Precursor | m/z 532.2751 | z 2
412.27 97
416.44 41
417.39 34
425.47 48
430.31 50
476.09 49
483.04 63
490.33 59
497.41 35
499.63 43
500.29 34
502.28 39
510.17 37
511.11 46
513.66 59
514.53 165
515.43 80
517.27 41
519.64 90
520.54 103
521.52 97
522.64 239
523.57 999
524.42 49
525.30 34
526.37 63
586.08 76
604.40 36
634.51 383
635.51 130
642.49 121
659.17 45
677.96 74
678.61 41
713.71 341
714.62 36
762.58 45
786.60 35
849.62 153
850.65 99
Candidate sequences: {"VDSQPYGGIK": "90%"}
PTMs: none
Explained intensity: 46%
Cleavages seen: 3 of 9
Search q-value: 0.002
Neutral mass: 1062.536 Da
Order taken from the database: V1-D2, P5-K10
Labelled peaks: {"y6": 634.51, "y7": 762.58, "y8": 849.62, "b4": 430.31, "b4-H2O": 412.27, "b8-H2O": 786.60, "precursor-H2O²⁺": 523.57, "y6 13C": 635.51, "y8 13C": 850.65}

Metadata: Sample from Selaginella moellendorffii. Experimental condition: run type: fraction series; material: green tissue; extract: native protein extract, size exclusion chromatography; fraction: SEC fraction 04. Peptides were generated by digestion with trypsin. Analysis was carried out on Orbitrap Fusion Lumos. Fragment m/z values are accurate only to about 0.5.